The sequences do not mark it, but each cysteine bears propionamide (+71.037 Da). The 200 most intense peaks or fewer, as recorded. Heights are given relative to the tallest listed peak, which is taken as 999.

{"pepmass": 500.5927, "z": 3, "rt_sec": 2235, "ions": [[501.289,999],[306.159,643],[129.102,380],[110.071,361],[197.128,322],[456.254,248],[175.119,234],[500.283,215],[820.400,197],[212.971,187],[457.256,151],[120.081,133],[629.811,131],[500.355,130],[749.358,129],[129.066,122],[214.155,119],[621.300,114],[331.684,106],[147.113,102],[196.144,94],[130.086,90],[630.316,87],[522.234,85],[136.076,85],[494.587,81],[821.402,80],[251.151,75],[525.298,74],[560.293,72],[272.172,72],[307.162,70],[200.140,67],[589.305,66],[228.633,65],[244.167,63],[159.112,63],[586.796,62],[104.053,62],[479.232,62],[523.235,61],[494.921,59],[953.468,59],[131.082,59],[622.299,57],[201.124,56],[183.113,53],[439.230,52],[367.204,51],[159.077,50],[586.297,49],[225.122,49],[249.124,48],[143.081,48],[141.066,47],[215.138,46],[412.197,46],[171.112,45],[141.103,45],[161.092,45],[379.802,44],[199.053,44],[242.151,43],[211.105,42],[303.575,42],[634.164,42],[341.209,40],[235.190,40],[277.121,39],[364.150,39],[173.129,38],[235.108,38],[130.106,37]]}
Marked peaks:
m/z 104.05: M immonium
m/z 110.07: H immonium
m/z 173.13: internal IS-28
m/z 175.12: y1
m/z 183.11: internal IS-18
m/z 197.13: internal TL-18
m/z 201.12: internal IS
m/z 214.16: a2
m/z 215.14: internal TL
m/z 225.12: b2-17
m/z 242.15: b2
m/z 251.15: internal LH
m/z 306.16: y2
m/z 307.16: y2 isotope
m/z 331.68: b6-18^2+
m/z 367.20: b7-18^2+
m/z 439.23: internal STLH
m/z 479.23: y8^2+
m/z 494.59: precursor-18^3+
m/z 494.92: precursor-18^3+ isotope
m/z 522.23: y4
m/z 523.24: y4 isotope
m/z 525.30: b5-18
m/z 586.30: y10^2+
m/z 586.80: y10^2+ isotope
m/z 621.30: y5
m/z 622.30: y5 isotope
m/z 629.81: y11^2+
m/z 630.32: y11^2+ isotope
m/z 749.36: y6
m/z 820.40: y7
m/z 821.40: y7 isotope
Ranked matches:
  QISTLHAQVTDMR - secure, 99%
Calculated mass: 1498.7562 Da; Mass error: +0.0 ppm; Explained intensity: 46%; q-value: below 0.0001

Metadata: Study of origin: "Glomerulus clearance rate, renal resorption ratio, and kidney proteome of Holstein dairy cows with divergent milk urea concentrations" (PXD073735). Organism(s): Bos taurus. The sample: strain: German Holstein; material: kidney cortex and medulla; medium: total mixed ration, 15% crude protein. Proteolytic enzyme: trypsin. Data were collected on Q Exactive HF.